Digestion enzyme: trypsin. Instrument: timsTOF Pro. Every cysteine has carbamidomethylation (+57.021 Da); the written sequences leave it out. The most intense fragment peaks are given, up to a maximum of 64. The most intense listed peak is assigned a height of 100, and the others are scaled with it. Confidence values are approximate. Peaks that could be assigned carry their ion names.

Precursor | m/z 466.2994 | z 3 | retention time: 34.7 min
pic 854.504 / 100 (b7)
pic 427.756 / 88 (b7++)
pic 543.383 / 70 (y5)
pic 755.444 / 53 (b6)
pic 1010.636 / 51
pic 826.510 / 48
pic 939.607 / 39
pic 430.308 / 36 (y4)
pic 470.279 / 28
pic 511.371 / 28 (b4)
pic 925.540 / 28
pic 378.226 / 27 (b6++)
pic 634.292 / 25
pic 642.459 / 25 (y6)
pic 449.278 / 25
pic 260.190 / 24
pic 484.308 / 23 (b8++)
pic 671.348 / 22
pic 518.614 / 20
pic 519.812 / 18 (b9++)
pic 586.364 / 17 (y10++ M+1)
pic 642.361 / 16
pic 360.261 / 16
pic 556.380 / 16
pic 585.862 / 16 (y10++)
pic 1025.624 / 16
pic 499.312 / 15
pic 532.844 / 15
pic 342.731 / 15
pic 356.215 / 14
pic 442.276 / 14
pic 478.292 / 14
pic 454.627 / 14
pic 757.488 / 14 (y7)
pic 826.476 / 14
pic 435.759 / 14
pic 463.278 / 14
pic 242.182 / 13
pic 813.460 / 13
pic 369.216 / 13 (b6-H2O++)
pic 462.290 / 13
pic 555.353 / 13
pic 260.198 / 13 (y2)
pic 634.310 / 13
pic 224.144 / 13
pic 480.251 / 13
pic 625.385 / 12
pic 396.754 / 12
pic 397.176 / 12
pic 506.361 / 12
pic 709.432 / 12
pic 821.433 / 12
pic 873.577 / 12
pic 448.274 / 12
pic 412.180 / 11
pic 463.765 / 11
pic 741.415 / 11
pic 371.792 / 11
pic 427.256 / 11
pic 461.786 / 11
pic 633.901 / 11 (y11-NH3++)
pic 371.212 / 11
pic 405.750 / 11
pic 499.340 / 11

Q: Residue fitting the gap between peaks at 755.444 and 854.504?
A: Taking the difference yields 99.060, in agreement with valine (V), residue mass 99.068.

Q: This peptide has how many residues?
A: 12 residues long.

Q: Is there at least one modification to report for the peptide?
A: Negative.

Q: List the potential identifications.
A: ILRKEDVLAVLK (0.99)

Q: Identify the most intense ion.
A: Ion b7 is the peak at m/z 854.504: the first 7 residues (ILRKEDV), charge 1+.